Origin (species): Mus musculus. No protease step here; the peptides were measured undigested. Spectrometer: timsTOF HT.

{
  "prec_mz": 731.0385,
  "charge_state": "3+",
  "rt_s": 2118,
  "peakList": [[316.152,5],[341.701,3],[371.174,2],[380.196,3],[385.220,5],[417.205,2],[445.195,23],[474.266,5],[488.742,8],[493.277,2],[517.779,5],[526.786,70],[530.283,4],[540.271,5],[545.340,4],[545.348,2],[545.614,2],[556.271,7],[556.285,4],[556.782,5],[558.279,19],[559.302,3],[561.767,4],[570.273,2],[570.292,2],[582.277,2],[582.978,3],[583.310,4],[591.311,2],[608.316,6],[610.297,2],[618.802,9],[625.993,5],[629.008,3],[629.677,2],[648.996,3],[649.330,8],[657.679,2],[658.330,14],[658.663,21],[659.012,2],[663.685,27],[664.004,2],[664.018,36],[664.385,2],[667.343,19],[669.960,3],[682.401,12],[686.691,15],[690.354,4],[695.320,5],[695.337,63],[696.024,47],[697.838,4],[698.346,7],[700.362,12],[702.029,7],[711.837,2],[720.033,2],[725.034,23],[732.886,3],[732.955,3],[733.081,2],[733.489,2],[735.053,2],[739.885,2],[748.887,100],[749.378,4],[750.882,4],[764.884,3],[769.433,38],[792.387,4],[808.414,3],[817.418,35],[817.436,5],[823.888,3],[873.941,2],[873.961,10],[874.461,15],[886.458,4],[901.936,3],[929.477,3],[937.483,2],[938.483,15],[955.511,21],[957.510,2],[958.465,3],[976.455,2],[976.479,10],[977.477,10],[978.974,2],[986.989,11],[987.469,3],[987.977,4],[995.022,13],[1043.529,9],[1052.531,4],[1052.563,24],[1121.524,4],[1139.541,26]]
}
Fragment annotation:
y5 545.340
y6 682.401
y6^2 341.701
y7 769.433
y7^2 385.220
y8 955.511
y9 1052.563
y9^2 526.786
y10^2 608.316
y12^2 700.362
y13^2 748.887
y14^2 817.418
y15^2 873.961
y16^2 938.483
y16^3 625.993
y17^2 995.022
y17^3 663.685
y18^2 1052.531
y18^3 702.029
b3 316.152
b4 445.195
b5 558.279
b6 695.337
b7 792.387
b9 976.479
b9^2 488.742
b10 1139.541
b10^2 570.273
b11^2 618.802
b12^2 711.837
b14^2 823.888
b15^2 901.936
b17^2 986.989
b18^2 1043.529
y6-18 664.385
y9-18^2 517.779
y13-18^2 739.885
y14-18^2 808.414
y16-18^2 929.477
b5-18 540.271
b9-18 958.465
b10-18 1121.524
a5 530.283
a6 667.343
precursor-18^3 725.034
int PWS 371.174
int ELH 380.196
int LELH 493.277
y17^3 13C 664.018
y15^2 13C 874.461
b9 13C 977.477
Call: SDLELHPPSYPWSHRGLLS [very high, 99%]
Modified residues: none
Molecular formula: C100H147N27O29
Calculated monoisotopic mass: 2190.0858 Da
Intensity explained: 75%
Bonds covered: 16 of 18
Protein match: Cytochrome c1, heme protein, mitochondrial (Cyc1, Q9D0M3)